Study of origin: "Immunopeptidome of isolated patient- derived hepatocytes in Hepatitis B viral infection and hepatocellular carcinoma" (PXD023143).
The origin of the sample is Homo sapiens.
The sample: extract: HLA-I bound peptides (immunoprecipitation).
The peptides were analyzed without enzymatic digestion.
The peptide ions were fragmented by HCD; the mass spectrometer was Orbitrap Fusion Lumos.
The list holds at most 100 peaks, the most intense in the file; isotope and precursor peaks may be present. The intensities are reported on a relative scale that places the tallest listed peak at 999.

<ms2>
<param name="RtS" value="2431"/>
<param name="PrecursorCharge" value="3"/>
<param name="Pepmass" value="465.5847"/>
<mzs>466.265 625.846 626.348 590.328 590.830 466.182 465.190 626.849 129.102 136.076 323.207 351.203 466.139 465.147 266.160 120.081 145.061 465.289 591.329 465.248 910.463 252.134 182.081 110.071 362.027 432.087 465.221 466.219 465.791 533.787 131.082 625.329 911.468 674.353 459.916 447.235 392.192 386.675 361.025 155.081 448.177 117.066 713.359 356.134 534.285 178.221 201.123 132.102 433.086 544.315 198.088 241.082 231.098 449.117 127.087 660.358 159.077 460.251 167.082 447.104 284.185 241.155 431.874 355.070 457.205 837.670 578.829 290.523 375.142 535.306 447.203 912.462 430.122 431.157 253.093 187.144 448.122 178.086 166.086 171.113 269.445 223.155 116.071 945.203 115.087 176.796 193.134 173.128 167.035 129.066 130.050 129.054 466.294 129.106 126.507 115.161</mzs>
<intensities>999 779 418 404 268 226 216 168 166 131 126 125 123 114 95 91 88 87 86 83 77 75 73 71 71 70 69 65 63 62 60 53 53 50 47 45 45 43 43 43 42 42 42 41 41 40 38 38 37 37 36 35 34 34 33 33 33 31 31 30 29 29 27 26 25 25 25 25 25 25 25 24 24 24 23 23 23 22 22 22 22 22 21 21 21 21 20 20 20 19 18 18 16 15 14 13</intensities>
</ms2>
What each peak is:
117.066,a2+
131.082,internal SA-CO
136.076,immonium Y
145.061,b2+
159.077,internal SA
173.128,internal SL-CO
182.081,y1+
198.088,b3-H2O+
201.123,internal SL
533.787,y9++
534.285,y9++ isotope
590.328,y10++
590.830,y10++ isotope
591.329,y10++ 2nd isotope
625.329,y5+
625.846,y11++
626.348,y11++ isotope
626.849,y11++ 2nd isotope
660.358,y12-H2O++
910.463,y8+
911.468,y8+ isotope
Ranked matches:
1. GSALRPSTSRSLY [99%]
Mods: none
Molecular formula: C59H99N19O20
Cleavages seen: 6 of 12
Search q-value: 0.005
From protein: Vimentin (VIM, P08670)
Protein's organism: Homo sapiens
Order not shown by the fragments: G1-S2, P6-T8, S9-L12